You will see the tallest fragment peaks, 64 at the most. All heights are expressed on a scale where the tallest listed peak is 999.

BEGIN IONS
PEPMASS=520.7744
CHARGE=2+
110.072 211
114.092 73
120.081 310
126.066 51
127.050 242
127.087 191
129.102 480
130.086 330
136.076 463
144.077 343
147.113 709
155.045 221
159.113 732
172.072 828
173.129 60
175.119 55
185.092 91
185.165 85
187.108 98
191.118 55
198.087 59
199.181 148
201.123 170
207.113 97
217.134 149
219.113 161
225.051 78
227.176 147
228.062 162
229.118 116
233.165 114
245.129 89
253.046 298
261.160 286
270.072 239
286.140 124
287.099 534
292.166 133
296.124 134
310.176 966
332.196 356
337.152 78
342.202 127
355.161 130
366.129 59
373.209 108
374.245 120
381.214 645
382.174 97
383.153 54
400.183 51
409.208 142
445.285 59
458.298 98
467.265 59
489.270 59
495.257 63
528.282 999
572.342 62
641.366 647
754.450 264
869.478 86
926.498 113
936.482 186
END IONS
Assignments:
y1 +K	147.113
y2 +Y	310.176
y3 +A	381.214
y4 +F	528.282
y5 +I	641.366
y6 +I	754.450
y7 +D	869.478
y8 +G	926.498
b2 +NG	172.072
b3 +D	287.099
b4 +I	400.183
y1-H2O	129.102
y1-NH3	130.086
y2-H2O	292.166
b2-NH3	155.045
b3-NH3	270.072
b4-H2O	382.174
b4-NH3	383.153
b5-H2O	495.257
a2	144.077
int(FA-CO)	191.118
int(II-CO)	199.181
int(DI-CO)	201.123
int(FA)	219.113
int(II)	227.176
int(DI)	229.118
int(IF-CO)	233.165
int(IF)	261.160
int(GDI)	286.140
int(IFA)	332.196
int(DII)	342.202
int(IIF)	374.245
int(DIIF)	489.270
immonium F	120.081
immonium Y	136.076
Peptide matches:
* NGDIIFAYK (prob. 0.99)
Formula: C49H73N11O14
Theoretical neutral mass: 1039.5338 Da
Precursor mass error: +0.4 ppm
Cleavages seen: 8 of 8
Order not shown by the fragments: none

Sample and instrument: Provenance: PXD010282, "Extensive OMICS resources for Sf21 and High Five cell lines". The study covers Spodoptera frugiperda and Trichoplusia ni. The digesting enzyme was trypsin. Processing: isotope clusters collapsed and converted to charge 1; other peaks left as measured.